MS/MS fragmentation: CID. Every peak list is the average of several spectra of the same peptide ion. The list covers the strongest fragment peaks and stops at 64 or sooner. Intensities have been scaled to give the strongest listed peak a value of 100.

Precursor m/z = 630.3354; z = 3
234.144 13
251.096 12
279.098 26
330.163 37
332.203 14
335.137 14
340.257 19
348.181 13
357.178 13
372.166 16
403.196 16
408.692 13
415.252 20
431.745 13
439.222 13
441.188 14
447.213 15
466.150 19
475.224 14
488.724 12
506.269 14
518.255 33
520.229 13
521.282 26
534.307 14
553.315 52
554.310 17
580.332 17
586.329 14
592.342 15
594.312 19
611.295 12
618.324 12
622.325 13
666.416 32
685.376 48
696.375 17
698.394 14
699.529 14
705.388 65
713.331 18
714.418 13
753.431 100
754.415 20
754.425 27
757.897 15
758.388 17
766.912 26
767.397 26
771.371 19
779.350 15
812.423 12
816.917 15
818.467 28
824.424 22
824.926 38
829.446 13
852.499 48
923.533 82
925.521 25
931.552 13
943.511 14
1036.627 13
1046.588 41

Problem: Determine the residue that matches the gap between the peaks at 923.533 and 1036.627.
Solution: The match is leucine or isoleucine (L/I): gap 113.094, residue mass 113.084.

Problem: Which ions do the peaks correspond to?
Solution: 753.431 = y6+ | 923.533 = y8+ | 553.315 = y4+ | 685.376 = y12++ | 852.499 = y7+ | 824.926 = y14++ isotope | 754.425 = y6+ isotope | 766.912 = y13++ | 824.424 = y14++ | 554.310 = y4+ isotope | 758.388 = y13-NH3++ | 592.342 = y10++ | 757.897 = y13-H2O++ | 520.229 = b5+ | 357.178 = b4+ | 1036.627 = y9+

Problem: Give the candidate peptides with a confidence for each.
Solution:
#1 GALDYGEFLAVSLHLQR: 0.99

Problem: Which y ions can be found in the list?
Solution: y4, y6, y7, y8, y9, y10, y12, y13 and y14.

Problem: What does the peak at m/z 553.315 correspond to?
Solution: Ion y4+ is the peak at m/z 553.315: the last 4 residues (HLQR), charge 1+.